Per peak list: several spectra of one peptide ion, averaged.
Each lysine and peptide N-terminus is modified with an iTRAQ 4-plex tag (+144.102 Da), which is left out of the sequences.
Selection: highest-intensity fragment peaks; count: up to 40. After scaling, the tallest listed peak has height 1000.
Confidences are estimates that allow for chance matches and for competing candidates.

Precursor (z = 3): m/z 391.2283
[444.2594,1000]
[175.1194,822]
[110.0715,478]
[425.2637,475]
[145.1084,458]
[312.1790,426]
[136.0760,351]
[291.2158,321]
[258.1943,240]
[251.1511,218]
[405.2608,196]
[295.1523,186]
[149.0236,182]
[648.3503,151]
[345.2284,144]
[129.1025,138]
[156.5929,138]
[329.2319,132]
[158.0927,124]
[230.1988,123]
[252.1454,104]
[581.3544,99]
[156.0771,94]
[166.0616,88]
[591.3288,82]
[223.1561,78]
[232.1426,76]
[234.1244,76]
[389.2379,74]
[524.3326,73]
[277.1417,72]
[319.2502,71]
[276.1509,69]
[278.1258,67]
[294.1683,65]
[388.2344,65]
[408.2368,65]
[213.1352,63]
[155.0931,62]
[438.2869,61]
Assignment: LADFGVLHR, confident
Modified residues: only the fixed ones
Formula: C51[13C]3H86N15[15N]O13
Calculated mass: 1170.6631 Da
Bonds covered: 8 of 8
Residues whose order the peaks leave open: none
What each peak is:
mz,ion
444.2594,b3
175.1194,y1
110.0715,imm H
425.2637,y3
145.1084,cleaved tag
312.1790,y2
258.1943,b1
251.1511,internal LH
295.1523,y2-17
648.3503,b5
156.5929,y2^2+
329.2319,b2
158.0927,y1-17
230.1988,a1
581.3544,y5
591.3288,b4
223.1561,internal LH-28
524.3326,y4
294.1683,y2-18
408.2368,y3-17
213.1352,y3^2+

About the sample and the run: Sample source (organism): Plasmodium falciparum. The data were collected using HCD fragmentation.